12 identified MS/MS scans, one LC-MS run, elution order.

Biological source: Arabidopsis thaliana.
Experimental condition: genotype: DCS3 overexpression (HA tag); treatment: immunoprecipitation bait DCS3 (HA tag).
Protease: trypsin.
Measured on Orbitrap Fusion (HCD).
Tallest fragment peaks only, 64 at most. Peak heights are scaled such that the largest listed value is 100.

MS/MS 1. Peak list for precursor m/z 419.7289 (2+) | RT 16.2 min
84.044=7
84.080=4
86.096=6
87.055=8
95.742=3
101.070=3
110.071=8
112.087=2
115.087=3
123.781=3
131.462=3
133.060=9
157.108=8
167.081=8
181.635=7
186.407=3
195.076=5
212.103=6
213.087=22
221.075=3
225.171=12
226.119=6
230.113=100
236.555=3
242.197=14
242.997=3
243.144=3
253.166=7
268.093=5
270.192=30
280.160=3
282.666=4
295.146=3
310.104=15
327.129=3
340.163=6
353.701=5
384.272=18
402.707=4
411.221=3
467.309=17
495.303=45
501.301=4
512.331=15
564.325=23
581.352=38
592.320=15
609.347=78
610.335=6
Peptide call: RLPQNPN
Assignment confidence: fairly high, 95%
Molecular formula: C35H59N13O11; Calculated monoisotopic mass: 837.4457 Da; Explained intensity: 71%; Specificity: one end was not made by the enzyme
Matched peaks: 84.044 imm. Q-NH3 | 86.096 imm. L/I | 87.055 imm. N | 101.070 imm. Q | 112.087 imm. R-NH3 | 133.060 y1 | 212.103 y2-H2O | 213.087 y2-NH3 | 226.119 internal-PQ | 230.113 y2 | 242.197 a2 | 253.166 b2-NH3 | 270.192 b2 | 327.129 y3-NH3 | 340.163 internal-PQN | 353.701 b6^2 | 411.221 parent-NH3^2 | 467.309 a4 | 495.303 b4 | 581.352 a5 | 592.320 b5-NH3 | 609.347 b5

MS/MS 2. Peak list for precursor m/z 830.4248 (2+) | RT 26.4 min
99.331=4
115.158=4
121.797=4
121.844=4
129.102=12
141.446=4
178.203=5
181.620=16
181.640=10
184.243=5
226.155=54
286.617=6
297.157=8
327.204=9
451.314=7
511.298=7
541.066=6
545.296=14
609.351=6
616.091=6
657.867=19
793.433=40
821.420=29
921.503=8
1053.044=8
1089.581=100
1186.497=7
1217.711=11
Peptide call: EDTPKPAQPGQAPRPA
Assignment confidence: fairly high, 90%
Molecular formula: C71H114N22O24; Calculated monoisotopic mass: 1658.8376 Da; Explained intensity: 71%; Specificity: one end was not made by the enzyme
Matched peaks: 226.155 internal-PK | 297.157 internal-PAQ | 327.204 internal-TPK | 511.298 y5 | 545.296 y11^2 | 609.351 y12^2 | 657.867 y13^2 | 793.433 y8 | 821.420 parent-H2O^2 | 921.503 y9 | 1089.581 y11

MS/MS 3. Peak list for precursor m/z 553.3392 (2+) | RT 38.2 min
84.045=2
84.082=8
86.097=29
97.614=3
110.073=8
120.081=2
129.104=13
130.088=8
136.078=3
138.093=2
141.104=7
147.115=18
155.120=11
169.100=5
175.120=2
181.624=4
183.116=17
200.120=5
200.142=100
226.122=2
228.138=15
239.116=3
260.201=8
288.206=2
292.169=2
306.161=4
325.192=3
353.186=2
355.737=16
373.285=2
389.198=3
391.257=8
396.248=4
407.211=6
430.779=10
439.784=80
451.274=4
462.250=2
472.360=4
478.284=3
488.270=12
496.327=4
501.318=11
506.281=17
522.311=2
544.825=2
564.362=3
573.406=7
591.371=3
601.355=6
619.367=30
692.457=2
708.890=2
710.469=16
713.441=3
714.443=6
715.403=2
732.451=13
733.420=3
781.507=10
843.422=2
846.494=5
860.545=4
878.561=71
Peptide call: NLPAHTVIIK
Assignment confidence: high, 99%
Molecular formula: C51H88N14O13; Calculated monoisotopic mass: 1104.6655 Da; Explained intensity: 80%; Specificity: one end was not made by the enzyme
Matched peaks: 84.082 imm. K-NH3 | 86.097 imm. L/I | 110.073 imm. H | 129.104 y1-H2O | 130.088 y1-NH3 | 141.104 internal-PA-CO | 147.115 y1 | 169.100 internal-PA | 200.142 a2 | 228.138 b2 | 239.116 internal-HT | 260.201 y2 | 306.161 internal-PAH | 325.192 b3 | 355.737 y6^2 | 373.285 y3 | 391.257 y7^2 | 407.211 internal-PAHT | 430.779 y8-H2O^2 | 439.784 y8^2 | 451.274 internal-HTVI | 472.360 y4 | 496.327 y9^2 | 506.281 internal-PAHTV | 573.406 y5 | 619.367 internal-PAHTVI | 692.457 y6-H2O | 710.469 y6 | 715.403 b7-H2O | 781.507 y7 | 846.494 b8 | 860.545 y8-H2O | 878.561 y8

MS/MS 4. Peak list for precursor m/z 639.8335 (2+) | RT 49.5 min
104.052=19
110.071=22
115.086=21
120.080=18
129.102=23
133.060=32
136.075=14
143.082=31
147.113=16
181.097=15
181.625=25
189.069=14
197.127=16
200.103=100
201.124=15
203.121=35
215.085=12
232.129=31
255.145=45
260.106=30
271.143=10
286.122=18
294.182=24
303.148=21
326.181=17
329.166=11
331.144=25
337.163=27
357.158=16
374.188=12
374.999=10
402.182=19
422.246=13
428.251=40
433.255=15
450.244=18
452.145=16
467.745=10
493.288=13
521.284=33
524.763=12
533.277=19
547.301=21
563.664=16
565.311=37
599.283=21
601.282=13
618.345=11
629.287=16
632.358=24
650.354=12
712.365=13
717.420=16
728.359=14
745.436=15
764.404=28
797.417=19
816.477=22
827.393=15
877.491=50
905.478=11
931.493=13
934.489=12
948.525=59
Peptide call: AAGMALAQHPVVN
Assignment confidence: high, 99%
Molecular formula: C55H91N17O16S; Calculated monoisotopic mass: 1277.6550 Da; Explained intensity: 47%; Specificity: one end was not made by the enzyme
Matched peaks: 104.052 imm. M | 110.071 imm. H | 115.086 a2 | 133.060 y1 | 143.082 b2 | 200.103 b3 | 232.129 y2 | 260.106 internal-AGM | 303.148 a4 | 331.144 b4 | 337.163 internal-AQH | 374.188 y7-NH3^2 | 402.182 b5 | 428.251 y4 | 433.255 internal-HPVV | 450.244 internal-LAQH | 565.311 y5 | 764.404 y7 | 877.491 y8 | 931.493 y9-NH3 | 948.525 y9

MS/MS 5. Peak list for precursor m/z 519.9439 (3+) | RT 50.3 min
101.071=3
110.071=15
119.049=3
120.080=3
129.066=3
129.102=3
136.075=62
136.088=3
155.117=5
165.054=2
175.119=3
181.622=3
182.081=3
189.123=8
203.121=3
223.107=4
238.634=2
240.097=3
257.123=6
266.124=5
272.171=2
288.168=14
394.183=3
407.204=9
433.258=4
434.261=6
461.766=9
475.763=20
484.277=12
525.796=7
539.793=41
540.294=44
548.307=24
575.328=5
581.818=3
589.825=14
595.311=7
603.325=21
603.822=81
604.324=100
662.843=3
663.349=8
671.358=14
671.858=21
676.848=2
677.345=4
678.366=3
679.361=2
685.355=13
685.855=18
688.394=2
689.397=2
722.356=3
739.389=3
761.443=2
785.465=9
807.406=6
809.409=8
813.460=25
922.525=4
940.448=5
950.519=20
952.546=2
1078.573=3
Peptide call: SYRPVPLHQQYIG
Assignment confidence: high, 99%
Molecular formula: C72H108N20O19; Calculated monoisotopic mass: 1556.8100 Da; Explained intensity: 70%; Specificity: one end was not made by the enzyme
Matched peaks: 101.071 imm. Q | 110.071 imm. H | 136.075 imm. Y | 189.123 y2 | 223.107 a2 | 257.123 internal-QQ | 266.124 internal-HQ | 394.183 internal-HQQ | 407.204 b3 | 475.763 b8^2 | 539.793 b9^2 | 540.294 b9^2 iso1 | 575.328 a5 | 595.311 b10-NH3^2 | 603.325 b5 | 603.822 b10^2 | 604.324 internal-PLHQQ | 685.355 b11^2 | 685.855 b11^2 iso1 | 785.465 a7 | 813.460 b7 | 922.525 a8 | 950.519 b8 | 1078.573 b9

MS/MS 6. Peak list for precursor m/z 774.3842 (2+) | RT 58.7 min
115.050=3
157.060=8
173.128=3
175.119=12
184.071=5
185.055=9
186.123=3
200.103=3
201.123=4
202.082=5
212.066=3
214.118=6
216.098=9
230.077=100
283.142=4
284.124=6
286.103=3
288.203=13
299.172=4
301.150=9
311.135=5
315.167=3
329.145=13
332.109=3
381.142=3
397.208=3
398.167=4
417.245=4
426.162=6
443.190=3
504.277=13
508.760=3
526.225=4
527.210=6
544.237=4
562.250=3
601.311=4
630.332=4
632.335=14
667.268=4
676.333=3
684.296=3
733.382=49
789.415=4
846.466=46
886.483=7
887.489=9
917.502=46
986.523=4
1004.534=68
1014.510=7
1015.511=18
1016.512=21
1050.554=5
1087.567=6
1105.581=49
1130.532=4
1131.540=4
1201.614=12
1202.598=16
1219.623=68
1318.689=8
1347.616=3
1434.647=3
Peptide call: NN(deam)VNTSALTQSEIR
Assignment confidence: fairly high, 85%
Runners-up: N(deam)NVNTSALTQSEIR (very low, 10%)
The fragments leave the site open.
Molecular formula: C62H106N20O26; Calculated monoisotopic mass: 1546.7587 Da; Explained intensity: 79%
Matched peaks for the leading candidate: 175.119 y1 | 186.123 internal-VN-CO | 202.082 a2 | 212.066 b2-H2O | 214.118 internal-VN | 216.098 internal-NT | 230.077 b2 | 288.203 y2 | 301.150 a3 | 311.135 b3-H2O | 315.167 internal-VNT | 329.145 b3 | 417.245 y3 | 426.162 b4-NH3 | 443.190 b4 | 504.277 y4 | 526.225 b5-H2O | 527.210 b5-NH3 | 544.237 b5 | 601.311 y11-H2O^2 | 632.335 y5 | 684.296 b7-H2O | 733.382 y6 | 846.466 y7 | 917.502 y8 | 986.523 y9-H2O | 1004.534 y9 | 1087.567 y10-H2O | 1105.581 y10 | 1201.614 y11-H2O | 1202.598 y11-NH3 | 1219.623 y11 | 1318.689 y12

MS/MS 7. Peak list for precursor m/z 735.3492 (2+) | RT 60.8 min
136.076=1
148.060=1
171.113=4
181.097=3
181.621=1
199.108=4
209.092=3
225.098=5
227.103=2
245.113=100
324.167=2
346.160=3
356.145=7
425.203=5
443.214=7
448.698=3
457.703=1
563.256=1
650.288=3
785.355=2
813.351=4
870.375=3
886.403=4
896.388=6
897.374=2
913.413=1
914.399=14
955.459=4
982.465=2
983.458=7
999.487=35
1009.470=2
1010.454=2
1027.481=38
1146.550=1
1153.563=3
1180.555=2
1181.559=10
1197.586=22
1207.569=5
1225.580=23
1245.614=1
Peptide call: RENYSYTLPTPE
Assignment confidence: high, 99%
Molecular formula: C65H96N16O23; Calculated monoisotopic mass: 1468.6834 Da; Explained intensity: 85%; Specificity: one end was not made by the enzyme
Matched peaks: 136.076 imm. Y | 148.060 y1 | 171.113 internal-PT-CO | 181.097 internal-PT-H2O | 199.108 internal-PT | 227.103 y2-H2O | 245.113 y2 | 346.160 y3 | 425.203 y4-H2O | 443.214 y4 | 448.698 b7-H2O^2 | 457.703 b7^2 | 563.256 b4 | 650.288 b5 | 785.355 a6 | 813.351 b6 | 886.403 a7 | 896.388 b7-H2O | 897.374 b7-NH3 | 914.399 b7 | 999.487 a8 | 1009.470 b8-H2O | 1010.454 b8-NH3 | 1027.481 b8 | 1197.586 a10 | 1207.569 b10-H2O | 1225.580 b10

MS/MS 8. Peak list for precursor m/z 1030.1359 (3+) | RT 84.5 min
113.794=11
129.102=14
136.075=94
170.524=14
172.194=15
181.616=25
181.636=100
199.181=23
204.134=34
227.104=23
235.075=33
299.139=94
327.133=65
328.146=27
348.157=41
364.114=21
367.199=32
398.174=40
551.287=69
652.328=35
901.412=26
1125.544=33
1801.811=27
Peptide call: YYAAESM(ox)LILDPETGEYSEEKTPSYGK isolated at M+1
Assignment confidence: fairly high, 90%
Molecular formula: C137H203N29O50S; Calculated monoisotopic mass: 3086.3954 Da; Explained intensity: 74%
Matched peaks: 129.102 y1-H2O | 136.075 imm. Y | 204.134 y2 | 227.104 internal-PE | 235.075 internal-SM(ox) | 299.139 a2 | 327.133 b2 | 348.157 internal-SM(ox)L | 367.199 y3 | 398.174 b3 | 551.287 y5 | 652.328 y6 | 901.412 y16^2 | 1125.544 y10 | 1801.811 y16

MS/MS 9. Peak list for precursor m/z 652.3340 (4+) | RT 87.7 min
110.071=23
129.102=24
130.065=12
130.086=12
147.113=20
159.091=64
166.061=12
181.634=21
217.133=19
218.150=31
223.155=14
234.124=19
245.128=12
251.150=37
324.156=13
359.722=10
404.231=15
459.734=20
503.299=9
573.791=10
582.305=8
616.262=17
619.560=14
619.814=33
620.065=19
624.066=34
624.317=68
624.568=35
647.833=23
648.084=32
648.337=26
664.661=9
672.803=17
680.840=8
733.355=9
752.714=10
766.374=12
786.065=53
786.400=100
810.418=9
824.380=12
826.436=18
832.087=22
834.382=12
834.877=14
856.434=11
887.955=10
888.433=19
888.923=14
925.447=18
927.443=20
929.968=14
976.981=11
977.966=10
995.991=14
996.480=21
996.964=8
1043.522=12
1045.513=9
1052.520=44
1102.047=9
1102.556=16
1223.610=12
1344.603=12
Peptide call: LHTRPLLEDLDRDAEVDDVWAK
Assignment confidence: fairly high, 90%
Molecular formula: C114H180N32O38; Calculated monoisotopic mass: 2605.3136 Da; Explained intensity: 57%; Specificity: one end was not made by the enzyme
Matched peaks: 110.071 imm. H | 129.102 y1-H2O | 130.086 y1-NH3 | 147.113 y1 | 159.091 imm. W | 218.150 y2 | 223.155 a2 | 251.150 b2 | 359.722 b6^2 | 404.231 y3 | 503.299 y4 | 624.066 y21^4 | 624.317 y21^4 iso1 | 624.568 y21^4 iso2 | 647.833 parent-H2O^4 | 648.084 parent-NH3^4 | 648.337 parent-NH3^4 iso1 | 733.355 y6 | 766.374 y13^2 | 786.065 y20^3 | 786.400 y20^3 iso1 | 887.955 b15^2 | 1043.522 b18-H2O^2 | 1052.520 b18^2 | 1102.047 b19^2 | 1102.556 b19^2 iso1

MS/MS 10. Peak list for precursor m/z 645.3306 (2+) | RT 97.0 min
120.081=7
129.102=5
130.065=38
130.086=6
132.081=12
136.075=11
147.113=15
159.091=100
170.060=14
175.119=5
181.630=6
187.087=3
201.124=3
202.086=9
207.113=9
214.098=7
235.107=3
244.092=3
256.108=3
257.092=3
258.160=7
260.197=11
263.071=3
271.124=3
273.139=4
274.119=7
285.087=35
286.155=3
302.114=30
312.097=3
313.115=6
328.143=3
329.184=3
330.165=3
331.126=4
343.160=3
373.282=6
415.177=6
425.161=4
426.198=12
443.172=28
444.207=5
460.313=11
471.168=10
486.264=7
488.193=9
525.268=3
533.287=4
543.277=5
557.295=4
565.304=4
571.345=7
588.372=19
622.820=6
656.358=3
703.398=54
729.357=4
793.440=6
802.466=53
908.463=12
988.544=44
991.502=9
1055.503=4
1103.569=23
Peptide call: WDWVDQSLIK
Assignment confidence: high, 99%
Molecular formula: C61H88N14O17; Calculated monoisotopic mass: 1288.6452 Da; Explained intensity: 59%; Specificity: one end was not made by the enzyme
Matched peaks: 129.102 y1-H2O | 130.086 y1-NH3 | 147.113 y1 | 159.091 imm. W | 201.124 internal-SL | 244.092 internal-DQ | 258.160 internal-WV-CO | 260.197 y2 | 274.119 a2 | 286.155 internal-WV | 302.114 b2 | 313.115 internal-DQS-H2O | 329.184 internal-QSL | 331.126 internal-DQS | 343.160 internal-VDQ | 373.282 y3 | 444.207 internal-DQSL | 460.313 y4 | 486.264 y8-NH3^2 | 488.193 b3 | 571.345 y5-NH3 | 588.372 y5 | 703.398 y6 | 802.466 y7 | 988.544 y8 | 1103.569 y9

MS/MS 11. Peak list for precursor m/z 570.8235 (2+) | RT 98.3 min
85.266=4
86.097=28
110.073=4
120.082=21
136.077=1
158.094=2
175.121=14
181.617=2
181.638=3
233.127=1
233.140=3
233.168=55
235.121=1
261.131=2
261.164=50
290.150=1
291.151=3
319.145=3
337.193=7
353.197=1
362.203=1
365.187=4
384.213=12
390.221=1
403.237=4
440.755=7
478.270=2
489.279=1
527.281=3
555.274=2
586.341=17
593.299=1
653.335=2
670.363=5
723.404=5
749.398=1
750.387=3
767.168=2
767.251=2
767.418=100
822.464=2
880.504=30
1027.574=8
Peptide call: IFLPD(-h2o)GLLDR
Assignment confidence: fairly high, 85%
Runners-up: another sequence or form (very low, 15%)
Molecular formula: C54H85N13O14; Calculated monoisotopic mass: 1139.6339 Da; Explained intensity: 83%
Matched peaks: 86.097 imm. L/I | 120.082 imm. F | 158.094 y1-NH3 | 175.121 y1 | 233.168 a2 | 261.164 b2 | 290.150 y2 | 365.187 internal-LPD(-h2o)G | 384.213 y7^2 | 403.237 y3 | 440.755 y8^2 | 478.270 internal-PD(-h2o)GLL | 593.299 internal-PD(-h2o)GLLD | 653.335 y6-NH3 | 670.363 y6 | 750.387 y7-NH3 | 767.418 y7 | 880.504 y8 | 1027.574 y9

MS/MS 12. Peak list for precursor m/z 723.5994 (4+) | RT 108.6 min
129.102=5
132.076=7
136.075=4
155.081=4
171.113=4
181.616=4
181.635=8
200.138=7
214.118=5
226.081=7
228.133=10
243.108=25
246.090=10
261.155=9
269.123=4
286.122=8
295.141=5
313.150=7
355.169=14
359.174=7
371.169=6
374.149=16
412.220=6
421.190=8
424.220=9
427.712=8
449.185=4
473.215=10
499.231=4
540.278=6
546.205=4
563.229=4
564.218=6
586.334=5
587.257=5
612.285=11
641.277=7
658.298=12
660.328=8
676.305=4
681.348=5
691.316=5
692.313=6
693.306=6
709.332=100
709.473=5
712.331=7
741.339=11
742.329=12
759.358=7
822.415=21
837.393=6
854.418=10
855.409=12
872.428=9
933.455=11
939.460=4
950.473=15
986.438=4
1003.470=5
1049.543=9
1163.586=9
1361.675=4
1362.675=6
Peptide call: NQMVNATLMNIADNPTNVQLPGMYNK
Assignment confidence: high, 99%
Molecular formula: C122H199N35O40S3; Calculated monoisotopic mass: 2890.3776 Da; Explained intensity: 77%; Specificity: one end was not made by the enzyme
Matched peaks: 129.102 y1-H2O | 136.075 imm. Y | 155.081 internal-PG | 200.138 internal-NI-CO | 214.118 internal-VN | 226.081 b2-NH3 | 228.133 internal-NI | 243.108 b2 | 246.090 internal-MN | 261.155 y2 | 286.122 internal-PGM | 295.141 internal-NPT-H2O | 313.150 internal-NPT | 355.169 y6^2 | 359.174 internal-QMV | 374.149 b3 | 412.220 internal-PTNV | 424.220 y3 | 449.185 internal-PGMY | 473.215 b4 | 540.278 internal-PTNVQ | 563.229 internal-PGMYN | 587.257 b5 | 612.285 y5 | 641.277 b6-NH3 | 658.298 b6 | 681.348 y12^2 | 692.313 y6-NH3 | 709.332 y6 | 741.339 b7-H2O | 822.415 y7 | 854.418 b8-H2O | 855.409 b8-NH3 | 872.428 b8 | 933.455 y8-NH3 | 950.473 y8 | 986.438 b9-NH3 | 1003.470 b9 | 1049.543 y9 | 1163.586 y10 | 1361.675 y12 | 1362.675 y12 iso1